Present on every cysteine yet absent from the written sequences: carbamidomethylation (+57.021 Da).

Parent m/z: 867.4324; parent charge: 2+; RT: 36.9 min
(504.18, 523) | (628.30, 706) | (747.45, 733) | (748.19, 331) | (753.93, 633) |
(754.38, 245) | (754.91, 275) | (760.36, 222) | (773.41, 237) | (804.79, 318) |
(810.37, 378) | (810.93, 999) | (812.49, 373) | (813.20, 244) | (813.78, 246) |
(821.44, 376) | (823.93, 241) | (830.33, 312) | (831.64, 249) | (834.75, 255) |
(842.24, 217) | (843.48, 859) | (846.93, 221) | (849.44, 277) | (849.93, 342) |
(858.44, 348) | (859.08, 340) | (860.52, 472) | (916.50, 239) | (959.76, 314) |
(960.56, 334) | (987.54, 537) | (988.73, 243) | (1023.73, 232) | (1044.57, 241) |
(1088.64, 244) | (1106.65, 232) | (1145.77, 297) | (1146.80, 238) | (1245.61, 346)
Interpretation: KTMEVDAVIGADGANSR
Reliability: 90%
Modifications: none; Elemental formula: C70H120N22O27S; Calculated monoisotopic mass: 1732.8414 Da; Bonds covered: 6 of 16; From protein: Geranylgeranyl diphosphate reductase, chloroplastic (CHLP, Q9CA67); Taxon: Arabidopsis thaliana; Observed mass: 1732.850 Da; Order not shown by the fragments: K1-V5, D6-A7, A11-D12, G13-R17
Fragment ions:
504.18: y5
747.45: y8
860.52: y9
959.76: y10
1145.77: y12
987.54: b9
1044.57: b10
858.44: parent-H2O++
988.73: b9 M+1
1146.80: y12 M+1

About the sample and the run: The sample analysed here came from Arabidopsis thaliana. enzyme=trypsin. MS/MS on Orbitrap Fusion, fragmentation by CID. Fragments were measured at unit resolution, so match them within 0.5 m/z.